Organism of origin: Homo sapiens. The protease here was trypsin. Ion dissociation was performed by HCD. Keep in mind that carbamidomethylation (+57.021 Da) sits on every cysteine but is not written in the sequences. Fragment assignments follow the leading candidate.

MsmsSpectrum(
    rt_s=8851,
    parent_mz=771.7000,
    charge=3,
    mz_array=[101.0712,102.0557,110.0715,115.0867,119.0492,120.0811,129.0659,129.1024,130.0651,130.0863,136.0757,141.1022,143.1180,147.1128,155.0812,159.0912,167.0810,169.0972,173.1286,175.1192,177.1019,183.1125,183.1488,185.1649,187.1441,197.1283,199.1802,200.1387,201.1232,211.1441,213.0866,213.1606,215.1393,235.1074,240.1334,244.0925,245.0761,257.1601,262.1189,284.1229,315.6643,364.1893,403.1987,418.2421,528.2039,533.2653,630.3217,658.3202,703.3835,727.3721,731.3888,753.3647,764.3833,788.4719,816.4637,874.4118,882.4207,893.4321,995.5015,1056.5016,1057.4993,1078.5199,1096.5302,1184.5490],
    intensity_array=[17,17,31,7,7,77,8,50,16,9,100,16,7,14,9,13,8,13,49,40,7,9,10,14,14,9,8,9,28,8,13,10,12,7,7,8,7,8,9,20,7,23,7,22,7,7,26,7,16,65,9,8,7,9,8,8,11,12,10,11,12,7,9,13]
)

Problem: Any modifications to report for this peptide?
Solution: Yes, the peptide carries oxidation on M13.

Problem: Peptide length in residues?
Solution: Residues: 20.

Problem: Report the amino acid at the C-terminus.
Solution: R, arginine.

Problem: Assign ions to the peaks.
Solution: {"imm. Y": 136.0757, "b3-H2O 2+": 120.0811, "y7": 727.3721, "internal TV-CO": 173.1286, "y1": 175.1192, "internal TV": 201.1232, "y6": 630.3217, "y7 2+": 364.1893, "y4": 418.2421, "imm. E": 102.0557, "internal GA-CO": 101.0712, "internal IT-CO": 187.1441, "b2-NH3": 169.0972, "internal PD": 213.0866, "imm. W": 159.0912, "internal IT": 215.1393, "b7": 882.4207, "b8": 995.5015, "internal IT-H2O": 197.1283, "internal TV-H2O": 183.1125, "b9": 1096.5302, "internal GA": 129.0659, "y8": 874.4118, "b6": 753.3647, "b3": 257.1601, "b3-NH3": 240.1334, "b9-H2O": 1078.5199, "y6 2+": 315.6643, "y5": 533.2653, "internal DE": 245.0761}

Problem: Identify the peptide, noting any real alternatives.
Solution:
1. KGAWYFEITVDEM(ox)PPDTAAR | 99%